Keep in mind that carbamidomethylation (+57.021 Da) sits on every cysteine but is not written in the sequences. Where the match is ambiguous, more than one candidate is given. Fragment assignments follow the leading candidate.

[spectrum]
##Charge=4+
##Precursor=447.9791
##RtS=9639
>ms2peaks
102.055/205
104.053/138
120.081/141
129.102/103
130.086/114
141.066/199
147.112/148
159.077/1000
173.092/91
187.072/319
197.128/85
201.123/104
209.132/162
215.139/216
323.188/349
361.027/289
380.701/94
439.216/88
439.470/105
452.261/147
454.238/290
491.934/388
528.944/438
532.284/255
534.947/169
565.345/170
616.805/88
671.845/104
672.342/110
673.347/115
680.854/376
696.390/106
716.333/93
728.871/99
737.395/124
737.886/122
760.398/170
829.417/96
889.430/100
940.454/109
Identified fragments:
imm(E): 102.06
imm(M): 104.05
y1-H2O: 129.10
y1-NH3: 130.09
y1: 147.11
a2: 159.08
b2: 187.07
y3²⁺: 209.13
y5²⁺: 323.19
y6²⁺: 380.70
y11³⁺: 454.24
y12³⁺: 491.93
y4: 532.28
y13³⁺: 534.95
y11-H2O²⁺: 671.85
y11-NH3²⁺: 672.34
y11²⁺: 680.85
y12²⁺: 737.40
y6: 760.40
y7: 889.43
Top hit: DAEIARLMEDLDRNK
P(correct): 0.99
Other possibilities: none found
Modifications: none
Precursor error: +2.1 ppm
Protein match: Protein S100-A6 (S100A6, P06703)
Organism: Homo sapiens
Observed mass: 1787.887 Da
Residues the ladder does not order: D1-A2, A5-M8, R13-N14

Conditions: This sample is of Homo sapiens origin. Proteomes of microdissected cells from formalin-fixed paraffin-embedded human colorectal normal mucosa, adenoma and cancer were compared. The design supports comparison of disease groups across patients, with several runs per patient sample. The sample: material: colorectal tissue, microdissected cells (FFPE); clinical group: cancer. Fragmentation method: HCD.